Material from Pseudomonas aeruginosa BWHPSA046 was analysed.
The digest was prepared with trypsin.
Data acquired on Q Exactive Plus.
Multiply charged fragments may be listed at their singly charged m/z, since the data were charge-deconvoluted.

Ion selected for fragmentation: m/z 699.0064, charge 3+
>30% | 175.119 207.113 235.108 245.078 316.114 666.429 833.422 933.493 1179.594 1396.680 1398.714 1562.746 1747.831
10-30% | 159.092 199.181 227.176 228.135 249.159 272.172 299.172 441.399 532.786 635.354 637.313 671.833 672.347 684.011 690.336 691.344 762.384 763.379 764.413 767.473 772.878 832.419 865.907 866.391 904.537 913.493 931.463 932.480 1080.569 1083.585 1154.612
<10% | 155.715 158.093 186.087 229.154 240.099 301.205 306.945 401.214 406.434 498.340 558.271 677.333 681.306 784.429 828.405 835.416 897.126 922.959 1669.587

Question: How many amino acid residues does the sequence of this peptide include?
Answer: Its length is 18 residues.

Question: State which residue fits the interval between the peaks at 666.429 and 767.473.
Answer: Subtraction gives 101.044, which matches the residue mass of threonine (T) (101.048).

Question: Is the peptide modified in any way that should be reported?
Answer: Yes, it is modified: deamidation on N9 and carbamidomethylation on C10.

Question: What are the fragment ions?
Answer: a2 207.113 | y15 1747.831 | y6 666.429 | y13 1562.746 | b2 235.108 | y10 1179.594 | y1 175.119 | int. IGQ 299.172 | y11++ 671.833 | y7 767.473 | y15-NH3++ 865.907 | y9++ 532.786 | int. IL-CO 199.181 | int. IL 227.176 | y13-H2O++ 772.878 | y8 904.537 | y1-NH3 158.093 | y4 498.340 | int. GQ 186.087

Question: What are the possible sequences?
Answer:
1) SFIGQGYYN(+0.98)C(+57.02)HTPAPILR: 99%

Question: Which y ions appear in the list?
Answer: y1, y4, y6, y7, y8, y9, y10, y11, y13 and y15.

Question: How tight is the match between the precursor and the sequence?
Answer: The calculated m/z comes out at 699.0070, for an error of -0.9 ppm.